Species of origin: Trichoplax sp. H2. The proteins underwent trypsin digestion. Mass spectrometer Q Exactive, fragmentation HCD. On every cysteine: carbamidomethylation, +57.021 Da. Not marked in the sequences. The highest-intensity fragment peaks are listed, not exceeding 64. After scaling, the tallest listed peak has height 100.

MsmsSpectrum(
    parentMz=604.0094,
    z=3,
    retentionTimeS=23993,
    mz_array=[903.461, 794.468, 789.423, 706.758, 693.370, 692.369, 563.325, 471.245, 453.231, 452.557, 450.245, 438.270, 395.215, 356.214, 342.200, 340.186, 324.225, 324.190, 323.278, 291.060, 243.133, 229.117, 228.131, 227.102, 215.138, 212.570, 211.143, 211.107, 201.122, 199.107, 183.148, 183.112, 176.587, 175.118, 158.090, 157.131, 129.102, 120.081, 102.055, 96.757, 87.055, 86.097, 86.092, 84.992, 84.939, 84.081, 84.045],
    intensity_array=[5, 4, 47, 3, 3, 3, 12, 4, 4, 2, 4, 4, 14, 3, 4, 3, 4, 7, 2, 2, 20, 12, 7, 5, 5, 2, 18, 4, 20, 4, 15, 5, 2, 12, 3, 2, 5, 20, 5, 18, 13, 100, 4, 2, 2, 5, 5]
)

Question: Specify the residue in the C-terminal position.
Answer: Arginine, i.e. R.

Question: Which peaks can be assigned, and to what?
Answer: [(175.118, "y1 +R"), (450.245, "y3 +FQ"), (563.325, "y4 +L"), (692.369, "y5 +E"), (789.423, "y6 +P"), (395.215, "y6++"), (903.461, "y7 +N"), (229.117, "b2 +EV"), (342.200, "b3 +I"), (471.245, "b4 +E"), (794.468, "b7 +LPL"), (158.090, "y1-NH3"), (211.107, "b2-H2O"), (324.190, "b3-H2O"), (453.231, "b4-H2O"), (102.055, "a1"), (201.122, "a2"), (183.148, "internal-LP-CO"), (199.107, "internal-PE-CO"), (211.143, "internal-LP"), (215.138, "internal-IE-CO"), (227.102, "internal-PE"), (228.131, "internal-LN"), (243.133, "internal-IE"), (324.225, "internal-LPL"), (340.186, "internal-ELP"), (356.214, "internal-IEL"), (438.270, "internal-PLLN"), (84.045, "immonium E-H2O"), (86.097, "immonium L/I"), (87.055, "immonium N"), (120.081, "immonium F")]

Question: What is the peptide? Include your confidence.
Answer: EVIELPLLNPELFQR
Est. probability: 99%

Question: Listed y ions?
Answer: y1, y3, y4, y5, y6 and y7.

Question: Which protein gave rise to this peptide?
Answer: AAA+ ATPase domain-containing protein (TRIADDRAFT_63181, B3RLH5, Trichoplax adhaerens), residues 145 to 159.

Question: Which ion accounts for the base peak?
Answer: At m/z 86.097: immonium L/I, corresponding to the immonium ion of leucine or isoleucine.

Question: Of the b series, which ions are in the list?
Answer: b2, b3, b4 and b7.